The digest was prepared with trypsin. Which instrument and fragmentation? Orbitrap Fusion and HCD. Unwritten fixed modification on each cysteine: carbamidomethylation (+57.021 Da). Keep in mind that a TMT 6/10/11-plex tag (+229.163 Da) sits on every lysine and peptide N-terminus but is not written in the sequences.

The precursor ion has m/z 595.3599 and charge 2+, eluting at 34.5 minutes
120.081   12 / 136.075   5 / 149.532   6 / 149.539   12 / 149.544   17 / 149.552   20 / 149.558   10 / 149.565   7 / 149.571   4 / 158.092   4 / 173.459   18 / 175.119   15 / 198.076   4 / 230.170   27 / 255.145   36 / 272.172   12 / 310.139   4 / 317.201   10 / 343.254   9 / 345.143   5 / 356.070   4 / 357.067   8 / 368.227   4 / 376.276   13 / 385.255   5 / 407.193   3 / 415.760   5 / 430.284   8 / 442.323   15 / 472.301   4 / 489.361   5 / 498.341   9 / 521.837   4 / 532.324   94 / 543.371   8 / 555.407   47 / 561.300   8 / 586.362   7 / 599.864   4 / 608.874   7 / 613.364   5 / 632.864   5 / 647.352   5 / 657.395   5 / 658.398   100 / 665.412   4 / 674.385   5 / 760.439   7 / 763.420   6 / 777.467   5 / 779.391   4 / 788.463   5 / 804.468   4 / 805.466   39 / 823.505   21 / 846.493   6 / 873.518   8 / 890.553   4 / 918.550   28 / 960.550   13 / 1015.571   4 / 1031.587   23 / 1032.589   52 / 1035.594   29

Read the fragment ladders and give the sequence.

Given a precursor m/z of 595.3599 and a charge of 2+, the neutral mass equals 1188.705 Da.

In the y series, reading runs from the C-terminus and begins at water plus a proton (19.018):
y1 175.119: +156.101 = R
y2 272.172: +97.053 = P
y3 385.255: +113.083 = L/I
y4 532.324: +147.069 = F
y5 647.352: +115.028 = D
y6 760.439: +113.087 = L/I
y7 873.518: +113.079 = L/I
Last y -> MH+ (whole peptide): 316.19 = S with the terminal +229.16

b ladder (N-terminus first), start = proton (1.007):
b1 317.201: +316.194 = S with the terminal +229.16
b2 430.284: +113.083 = L/I
b3 543.371: +113.087 = L/I
b4 658.398: +115.027 = D
b5 805.466: +147.068 = F
b6 918.550: +113.084 = L/I
Mass difference, last b ion to MH+ minus H2O: 253.15 = maybe P + R; order not shown

We match the spectrum to SLLDFLPR, calculated mass 1188.707 Da. The mass differences alone cannot distinguish L from I.

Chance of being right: 99%
What each peak is: b4 at 658.40, y4 at 532.32, b5 at 805.47, y2-NH3 at 255.15, b6 at 918.55, whole tag at 230.17, y1 at 175.12, immonium F at 120.08, y2 at 272.17, b1 at 317.20, b2 at 430.28, y7 at 873.52, b3 at 543.37, y6 at 760.44, y5 at 647.35, a5 at 777.47, y3 at 385.26, a6 at 890.55, y1-NH3 at 158.09, y3-NH3 at 368.23